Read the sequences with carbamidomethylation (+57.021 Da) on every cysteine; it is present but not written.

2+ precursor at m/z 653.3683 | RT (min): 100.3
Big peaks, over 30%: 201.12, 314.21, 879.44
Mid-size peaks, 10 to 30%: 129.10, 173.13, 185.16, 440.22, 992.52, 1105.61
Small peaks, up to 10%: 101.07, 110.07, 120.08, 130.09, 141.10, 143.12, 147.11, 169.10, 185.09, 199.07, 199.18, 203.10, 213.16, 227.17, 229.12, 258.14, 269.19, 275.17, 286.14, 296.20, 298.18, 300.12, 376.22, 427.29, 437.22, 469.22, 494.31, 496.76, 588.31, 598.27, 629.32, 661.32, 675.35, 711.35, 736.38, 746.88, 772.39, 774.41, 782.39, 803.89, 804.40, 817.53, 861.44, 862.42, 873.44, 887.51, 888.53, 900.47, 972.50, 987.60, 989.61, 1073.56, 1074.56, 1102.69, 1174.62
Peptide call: SILLPALEYMR, firm
Modifications: none | Molecular formula: C60H100N14O16S | Monoisotopic mass: 1304.7162 Da | Error: +4.4 ppm | Share of listed intensity explained: 64% | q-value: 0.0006
Annotated peaks: y3 (469.22), y4 (598.27), y5 (711.35), y6 (782.39), y7 (879.44), y7^2 (440.22), y8 (992.52), y8^2 (496.76), y9 (1105.61), b2 (201.12), b3 (314.21), b4 (427.29), b3-18 (296.20), a2 (173.13), int PA-28 (141.10), int PA (169.10), int IL-28 (199.18), int IL (227.17)
Likely co-fragmented peptide: VLNDKFGILDGLM(+15.99)TTVHSTTATQK (4+, m/z 652.34): y1 (147.11), b2 (213.16), y2 (275.17), y3 (376.22), y7 (736.38), b7 (774.41), y8 (873.44), y10 (1073.56)

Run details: Proteins were digested with trypsin. Peptides were fragmented with HCD and the spectra were recorded on Orbitrap Exploris 480.